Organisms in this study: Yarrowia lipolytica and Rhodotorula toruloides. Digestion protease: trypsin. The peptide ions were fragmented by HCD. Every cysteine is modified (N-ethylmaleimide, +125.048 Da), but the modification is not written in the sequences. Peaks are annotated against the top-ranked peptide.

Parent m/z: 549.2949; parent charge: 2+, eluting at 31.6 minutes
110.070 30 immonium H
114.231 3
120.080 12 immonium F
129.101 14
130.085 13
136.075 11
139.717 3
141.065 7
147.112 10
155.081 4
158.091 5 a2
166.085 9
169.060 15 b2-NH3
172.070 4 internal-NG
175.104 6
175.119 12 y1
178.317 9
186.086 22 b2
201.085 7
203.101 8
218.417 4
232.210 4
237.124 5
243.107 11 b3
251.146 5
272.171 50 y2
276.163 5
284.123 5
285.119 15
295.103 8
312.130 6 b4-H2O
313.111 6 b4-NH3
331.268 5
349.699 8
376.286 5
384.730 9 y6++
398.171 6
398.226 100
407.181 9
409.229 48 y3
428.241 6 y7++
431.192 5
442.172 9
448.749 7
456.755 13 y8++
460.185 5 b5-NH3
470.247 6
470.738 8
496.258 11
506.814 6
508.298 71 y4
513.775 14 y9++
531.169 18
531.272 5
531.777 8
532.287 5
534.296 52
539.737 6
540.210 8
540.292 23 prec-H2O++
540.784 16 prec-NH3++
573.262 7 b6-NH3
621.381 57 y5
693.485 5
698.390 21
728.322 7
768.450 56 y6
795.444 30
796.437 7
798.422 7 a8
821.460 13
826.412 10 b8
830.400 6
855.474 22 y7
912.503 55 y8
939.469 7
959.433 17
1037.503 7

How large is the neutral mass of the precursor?
In daltons, 1096.575, from (m/z − 1.00728) × 2.

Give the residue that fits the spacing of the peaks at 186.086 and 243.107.
The residue mass of glycine (G) is 57.021, which matches the gap of 57.021.

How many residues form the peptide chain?
It has 10 residues.

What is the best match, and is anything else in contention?
ANGSFIVHPR 0.99

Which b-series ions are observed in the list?
b2, b3 and b8.

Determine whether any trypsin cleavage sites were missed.
No site was missed.

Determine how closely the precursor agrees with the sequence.
We calculate m/z 549.2962, so the error is -2.3 ppm.

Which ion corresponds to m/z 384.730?
Ion y6++ is the peak at m/z 384.730: the last 6 residues (FIVHPR), charge 2+.